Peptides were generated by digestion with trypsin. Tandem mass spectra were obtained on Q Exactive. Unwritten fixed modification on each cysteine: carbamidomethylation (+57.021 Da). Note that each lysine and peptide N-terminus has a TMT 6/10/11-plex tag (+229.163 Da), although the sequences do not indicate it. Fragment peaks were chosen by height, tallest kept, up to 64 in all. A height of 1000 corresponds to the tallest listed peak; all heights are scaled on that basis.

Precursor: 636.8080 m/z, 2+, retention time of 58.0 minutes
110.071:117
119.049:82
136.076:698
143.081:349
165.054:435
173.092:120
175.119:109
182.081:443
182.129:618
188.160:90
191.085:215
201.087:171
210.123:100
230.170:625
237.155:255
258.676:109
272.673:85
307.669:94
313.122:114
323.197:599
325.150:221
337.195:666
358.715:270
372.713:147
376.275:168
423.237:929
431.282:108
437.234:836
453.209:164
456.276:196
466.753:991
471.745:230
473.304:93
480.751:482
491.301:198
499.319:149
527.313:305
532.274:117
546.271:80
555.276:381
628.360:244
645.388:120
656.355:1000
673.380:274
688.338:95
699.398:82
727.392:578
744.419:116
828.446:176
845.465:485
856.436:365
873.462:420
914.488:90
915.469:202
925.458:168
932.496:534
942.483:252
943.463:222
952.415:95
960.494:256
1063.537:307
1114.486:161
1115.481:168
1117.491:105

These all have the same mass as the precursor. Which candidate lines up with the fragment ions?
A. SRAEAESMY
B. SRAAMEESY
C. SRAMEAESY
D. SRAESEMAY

Answer: A

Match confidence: 99%
Assigned peaks:
- 136.076: imm Y
- 173.092: AE-CO internal
- 182.081: y1
- 201.087: AE internal
- 230.170: cleaved tag
- 313.122: y2
- 337.195: b4++
- 372.713: b5++
- 437.234: b6++
- 456.276: b2-NH3
- 471.745: b7-H2O++
- 473.304: b2
- 480.751: b7++
- 527.313: b3-NH3
- 546.271: b8++
- 645.388: a4
- 656.355: b4-NH3
- 673.380: b4
- 727.392: b5-NH3
- 744.419: b5
- 845.465: a6
- 856.436: b6-NH3
- 873.462: b6
- 932.496: a7
- 942.483: b7-H2O
- 943.463: b7-NH3
- 960.494: b7